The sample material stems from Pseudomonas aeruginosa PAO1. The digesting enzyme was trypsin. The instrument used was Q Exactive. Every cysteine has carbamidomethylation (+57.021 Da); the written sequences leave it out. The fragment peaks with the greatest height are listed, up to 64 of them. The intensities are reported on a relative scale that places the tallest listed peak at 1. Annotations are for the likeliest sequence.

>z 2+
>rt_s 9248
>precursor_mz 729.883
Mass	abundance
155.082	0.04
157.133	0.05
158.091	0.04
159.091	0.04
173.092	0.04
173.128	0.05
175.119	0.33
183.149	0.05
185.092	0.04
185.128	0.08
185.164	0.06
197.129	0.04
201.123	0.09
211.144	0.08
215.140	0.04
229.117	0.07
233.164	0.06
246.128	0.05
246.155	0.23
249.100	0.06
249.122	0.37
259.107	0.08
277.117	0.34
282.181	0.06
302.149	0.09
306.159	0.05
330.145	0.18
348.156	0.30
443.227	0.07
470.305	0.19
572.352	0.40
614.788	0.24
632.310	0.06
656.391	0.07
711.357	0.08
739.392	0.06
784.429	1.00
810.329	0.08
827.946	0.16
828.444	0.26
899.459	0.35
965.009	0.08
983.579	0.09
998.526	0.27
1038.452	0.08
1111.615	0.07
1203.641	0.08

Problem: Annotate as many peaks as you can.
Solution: 175.119: y1 +R, 572.352: y5, 784.429: y7 +PD, 899.459: y8 +D, 998.526: y9 +V, 1111.615: y10 +L, 277.117: b2 +EF, 348.156: b3 +A, 158.091: y1-17, 259.107: b2-18, 330.145: b3-18, 443.227: b4-18, 249.122: a2, 157.133: AL-28 internal, 185.128: AL internal

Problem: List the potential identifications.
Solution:
  EFALVDPDGNLLR (99%)